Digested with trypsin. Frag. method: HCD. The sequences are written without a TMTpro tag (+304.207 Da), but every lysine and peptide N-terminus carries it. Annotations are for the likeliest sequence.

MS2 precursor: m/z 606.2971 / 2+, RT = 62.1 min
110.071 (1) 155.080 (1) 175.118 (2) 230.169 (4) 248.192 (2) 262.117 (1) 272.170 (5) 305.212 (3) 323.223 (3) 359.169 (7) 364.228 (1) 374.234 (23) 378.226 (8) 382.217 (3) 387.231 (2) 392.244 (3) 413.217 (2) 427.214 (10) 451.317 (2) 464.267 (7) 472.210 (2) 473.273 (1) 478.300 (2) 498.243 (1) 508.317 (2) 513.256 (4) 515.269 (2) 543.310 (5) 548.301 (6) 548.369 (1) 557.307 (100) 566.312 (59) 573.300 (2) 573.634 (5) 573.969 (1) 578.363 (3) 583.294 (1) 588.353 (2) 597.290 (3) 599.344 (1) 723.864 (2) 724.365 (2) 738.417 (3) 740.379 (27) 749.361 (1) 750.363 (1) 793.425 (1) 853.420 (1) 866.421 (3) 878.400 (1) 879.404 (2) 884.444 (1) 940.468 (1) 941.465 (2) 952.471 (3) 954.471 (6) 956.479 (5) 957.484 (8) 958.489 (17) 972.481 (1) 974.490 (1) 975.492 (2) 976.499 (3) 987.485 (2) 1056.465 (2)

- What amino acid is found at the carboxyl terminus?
  It is tryptophan (W).

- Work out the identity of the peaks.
  262.117	y2
359.169	y3
515.269	y4
740.379	y6
472.210	b1
853.420	b4
427.214	b4 2+
498.243	y4-NH3
599.344	b3-H3PO4
378.226	b4-H3PO4 2+
557.307	prec-H3PO4 2+
597.290	prec-H2O 2+
155.080	internal PG
382.217	internal PQR
305.212	intact tag

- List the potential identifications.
    S[Phospho]PQRPGW [95%]

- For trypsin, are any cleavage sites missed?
  None present.

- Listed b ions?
  b1 and b4.

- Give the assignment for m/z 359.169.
  You are looking at y3 at m/z 359.169, which corresponds to the last 3 residues (PGW), charge 1+.